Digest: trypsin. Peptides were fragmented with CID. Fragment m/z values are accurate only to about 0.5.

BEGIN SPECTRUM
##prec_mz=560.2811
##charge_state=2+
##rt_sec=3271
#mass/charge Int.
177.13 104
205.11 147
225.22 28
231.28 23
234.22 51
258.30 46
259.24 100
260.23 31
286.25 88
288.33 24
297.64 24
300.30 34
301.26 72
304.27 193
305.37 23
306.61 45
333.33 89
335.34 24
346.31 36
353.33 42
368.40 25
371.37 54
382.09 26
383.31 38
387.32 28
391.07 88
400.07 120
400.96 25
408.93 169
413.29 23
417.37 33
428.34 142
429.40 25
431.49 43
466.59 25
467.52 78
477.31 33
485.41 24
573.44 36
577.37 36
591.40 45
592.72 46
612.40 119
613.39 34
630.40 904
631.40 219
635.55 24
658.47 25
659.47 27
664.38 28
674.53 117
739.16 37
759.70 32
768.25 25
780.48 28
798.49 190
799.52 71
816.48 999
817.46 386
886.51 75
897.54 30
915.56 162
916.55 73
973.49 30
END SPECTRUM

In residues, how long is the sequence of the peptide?
It has 10 residues.

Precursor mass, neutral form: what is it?
1118.548 Da [(m/z − 1.00728) × 2].

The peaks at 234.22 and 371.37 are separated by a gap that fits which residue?
With a residue mass of 137.06, histidine (H) matches the gap of 137.15.

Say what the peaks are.
234.22 [y2] | 371.37 [y3] | 428.34 [y4] | 630.40 [y6] | 816.48 [y7] | 408.93 [y7^2] | 915.56 [y8] | 205.11 [b2] | 304.27 [b3] | 591.40 [b5] | 886.51 [b8] | 973.49 [b9] | 353.33 [y3-H2O] | 612.40 [y6-H2O] | 798.49 [y7-H2O] | 897.54 [y8-H2O] | 286.25 [b3-H2O] | 573.44 [b5-H2O] | 674.53 [b6-H2O] | 177.13 [a2] | 664.38 [a6] | 429.40 [y4 isotope] | 631.40 [y6 isotope] | 817.46 [y7 isotope] | 916.55 [y8 isotope]

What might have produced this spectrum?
{"GFVWTTGHSK": "99%"}

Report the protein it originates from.
Tetratricopeptide repeat-like domain-containing protein (B9G79_08960, A0A1Z3N895, Bdellovibrio bacteriovorus), residues 23 to 32.

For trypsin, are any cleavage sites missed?
Missed cleavages: none.

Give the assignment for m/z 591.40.
m/z 591.40 = b5; the first 5 residues (GFVWT), charge 1+.

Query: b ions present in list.
b2, b3, b5, b8 and b9.